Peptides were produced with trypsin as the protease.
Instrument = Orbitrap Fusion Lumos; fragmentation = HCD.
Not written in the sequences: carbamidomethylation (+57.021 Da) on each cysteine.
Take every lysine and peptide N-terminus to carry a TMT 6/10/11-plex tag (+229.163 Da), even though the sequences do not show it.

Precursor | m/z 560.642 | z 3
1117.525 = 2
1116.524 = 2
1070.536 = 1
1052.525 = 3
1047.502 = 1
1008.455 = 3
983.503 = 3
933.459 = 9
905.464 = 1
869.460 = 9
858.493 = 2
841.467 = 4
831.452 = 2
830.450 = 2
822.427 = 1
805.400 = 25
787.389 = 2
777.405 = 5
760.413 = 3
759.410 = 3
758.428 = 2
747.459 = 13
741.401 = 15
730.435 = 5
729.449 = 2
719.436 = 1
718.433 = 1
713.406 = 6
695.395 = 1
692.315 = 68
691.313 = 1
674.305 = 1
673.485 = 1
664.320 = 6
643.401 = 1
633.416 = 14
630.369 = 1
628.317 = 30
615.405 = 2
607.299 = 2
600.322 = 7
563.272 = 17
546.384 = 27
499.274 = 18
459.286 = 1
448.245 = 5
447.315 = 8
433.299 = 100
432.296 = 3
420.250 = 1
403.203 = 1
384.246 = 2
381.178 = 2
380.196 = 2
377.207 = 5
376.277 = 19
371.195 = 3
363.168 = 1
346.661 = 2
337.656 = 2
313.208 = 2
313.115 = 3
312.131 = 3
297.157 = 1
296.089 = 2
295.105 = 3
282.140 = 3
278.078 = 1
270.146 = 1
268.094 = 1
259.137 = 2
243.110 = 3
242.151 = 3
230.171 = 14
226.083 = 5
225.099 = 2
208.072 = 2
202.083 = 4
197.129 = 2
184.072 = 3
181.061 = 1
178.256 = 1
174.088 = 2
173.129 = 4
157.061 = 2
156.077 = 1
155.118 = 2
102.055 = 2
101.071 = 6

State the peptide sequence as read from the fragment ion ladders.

The precursor m/z of 560.642 at charge 3+ translates to a neutral mass of 1678.904 Da.

y ions, from the C-terminus, starting at water plus a proton (19.018):
y1 376.277: +357.259 = K(+229.16)
y2 433.299: +57.022 = G
y3 546.384: +113.085 = L/I
y4 633.416: +87.032 = S
y5 747.459: +114.043 = N
From the last y ion to the intact peptide (MH+): 932.45 = a gap, not read here

With a proton (1.007) as the starting point, the b ladder from the N-terminus reads:
b1 377.207: +376.200 = M(+15.99) with the terminal +229.16
b2 448.245: +71.038 = A
b3 563.272: +115.027 = D
b4 692.315: +129.043 = E
b5 805.400: +113.085 = L/I
b6 933.459: +128.059 = Q
b7 1047.502: +114.043 = N

Answer: the peptide is M(+15.99)ADELQNSIGK, with calculated mass 1678.897 Da. Note that the steps do not separate L from I.

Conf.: almost certain, 99%
Assigned peaks:
ion	m/z
Q immonium	101.071
E immonium	102.055
internal NS-CO	174.088
internal NS-H2O	184.072
internal NS	202.083
cleaved tag	230.171
internal LQ	242.151
internal QN	243.110
internal ELQ	371.195
y1+	376.277
b1+	377.207
b2-CH4SO+	384.246
a2+	420.250
y2+	433.299
b2+	448.245
b3-CH4SO+	499.274
y3+	546.384
b3+	563.272
y4-H2O+	615.405
b4-CH4SO+	628.317
y4+	633.416
a4+	664.320
b4-H2O+	674.305
b4+	692.315
y5-H2O+	729.449
y5-NH3+	730.435
b5-CH4SO+	741.401
y5+	747.459
a5+	777.405
b5-H2O+	787.389
b5+	805.400
y6-NH3+	858.493
b6-CH4SO+	869.460
a6+	905.464
b6+	933.459
b7-CH4SO+	983.503
b7+	1047.502
b8-CH4SO+	1070.536
b8-H2O+	1116.524
b8-H2O+ isotope	1117.525